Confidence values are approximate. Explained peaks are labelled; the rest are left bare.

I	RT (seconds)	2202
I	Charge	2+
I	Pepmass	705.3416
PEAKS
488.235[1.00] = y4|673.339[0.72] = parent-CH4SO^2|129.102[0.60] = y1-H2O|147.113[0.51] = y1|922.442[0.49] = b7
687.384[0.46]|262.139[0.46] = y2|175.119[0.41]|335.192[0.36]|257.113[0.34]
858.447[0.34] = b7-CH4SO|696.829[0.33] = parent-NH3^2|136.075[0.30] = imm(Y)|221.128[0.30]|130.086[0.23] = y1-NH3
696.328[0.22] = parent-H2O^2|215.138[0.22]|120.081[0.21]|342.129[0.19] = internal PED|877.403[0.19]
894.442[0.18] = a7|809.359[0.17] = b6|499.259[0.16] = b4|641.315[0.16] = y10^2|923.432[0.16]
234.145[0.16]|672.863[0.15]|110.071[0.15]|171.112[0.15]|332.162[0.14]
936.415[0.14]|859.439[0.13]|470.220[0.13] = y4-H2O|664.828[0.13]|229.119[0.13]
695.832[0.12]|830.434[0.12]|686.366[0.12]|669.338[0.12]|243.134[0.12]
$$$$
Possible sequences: {"QRVDM(+15.99)YLPEDK": 0.99}
PTMs: oxidation on M5
Formula: C60H96N16O21S
Precursor error: +2.1 ppm
Intensity explained: 58%
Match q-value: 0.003
Measured neutral mass: 1408.669 Da
Residues the ladder does not order: R2-D4, M5-Y6, P8-E9

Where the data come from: Sample species: Mus musculus. Sample conditions: strain: C57BL/6; material: jejunum enterocytes. Proteins were proteolysed with trypsin. The data were collected using HCD fragmentation.